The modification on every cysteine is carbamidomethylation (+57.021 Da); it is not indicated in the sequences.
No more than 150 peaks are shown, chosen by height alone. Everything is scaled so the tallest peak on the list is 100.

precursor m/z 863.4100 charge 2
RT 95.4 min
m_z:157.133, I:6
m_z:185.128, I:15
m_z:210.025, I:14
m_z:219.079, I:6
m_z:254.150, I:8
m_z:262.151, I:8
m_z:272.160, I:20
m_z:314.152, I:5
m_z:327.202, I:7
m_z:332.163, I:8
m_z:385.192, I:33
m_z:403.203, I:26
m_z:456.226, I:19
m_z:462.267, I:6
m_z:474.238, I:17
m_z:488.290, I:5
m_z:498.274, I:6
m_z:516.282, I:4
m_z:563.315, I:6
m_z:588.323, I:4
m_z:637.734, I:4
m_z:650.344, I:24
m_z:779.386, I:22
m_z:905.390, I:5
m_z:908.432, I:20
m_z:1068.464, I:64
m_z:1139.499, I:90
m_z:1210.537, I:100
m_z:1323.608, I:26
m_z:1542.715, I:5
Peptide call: ALSMLAACEESTSLSR, probability 99%
Chemical formula: C69H120N20O27S2
Calculated monoisotopic mass: 1724.8073 Da
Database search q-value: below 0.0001
Protein: PX domain-containing protein (snx-1, Q9GYJ9)
Protein positions: 297-312
Organism: Caenorhabditis elegans
Measured neutral mass: 1724.805 Da
Ions assigned: 157.13 = a2, 185.13 = b2, 219.08 = SM internal, 254.15 = b3-H2O, 262.15 = y2, 272.16 = b3, 314.15 = LSM-H2O internal, 332.16 = LSM internal, 385.19 = b4-H2O, 403.20 = b4, 462.27 = y4, 488.29 = a5, 498.27 = b5-H2O, 516.28 = b5, 563.32 = y5, 650.34 = y6, 779.39 = y7, 908.43 = y8, 1068.46 = y9, 1139.50 = y10, 1210.54 = y11

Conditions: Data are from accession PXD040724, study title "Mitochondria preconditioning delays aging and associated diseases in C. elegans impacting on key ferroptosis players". Sample organism: Caenorhabditis elegans. Recorded for this sample: material: whole worms; extract: tryptic digest of worm lysate. Peptides were generated by digestion with trypsin. The peptides were measured on Q Exactive.